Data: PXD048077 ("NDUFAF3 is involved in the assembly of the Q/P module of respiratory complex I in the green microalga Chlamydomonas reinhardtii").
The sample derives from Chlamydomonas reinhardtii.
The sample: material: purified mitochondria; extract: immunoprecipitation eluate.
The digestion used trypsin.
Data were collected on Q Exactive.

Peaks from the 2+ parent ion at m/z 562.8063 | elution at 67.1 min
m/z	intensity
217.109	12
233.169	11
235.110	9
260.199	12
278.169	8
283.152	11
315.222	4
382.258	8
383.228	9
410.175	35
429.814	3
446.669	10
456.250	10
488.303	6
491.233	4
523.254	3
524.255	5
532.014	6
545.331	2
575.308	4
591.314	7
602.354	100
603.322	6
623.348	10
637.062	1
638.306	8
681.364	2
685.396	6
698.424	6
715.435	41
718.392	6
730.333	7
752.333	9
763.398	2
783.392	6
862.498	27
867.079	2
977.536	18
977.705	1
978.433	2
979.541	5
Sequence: FDFLGGDIIK 99%
Elemental formula: C54H81N11O15
Cleavages seen: 8 of 9
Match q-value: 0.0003
From protein: Aminomethyltransferase (CHLRE_03g193750v5, A0A2K3DYI9)
Taxon: Chlamydomonas reinhardtii
Order not fixed by the main ion series: I9-K10
What each peak is: 235.110 (a2+), 260.199 (y2+), 410.175 (b3+), 488.303 (y4+), 523.254 (b4+), 545.331 (y5+), 602.354 (y6+), 715.435 (y7+), 752.333 (b7+), 862.498 (y8+), 977.536 (y9+)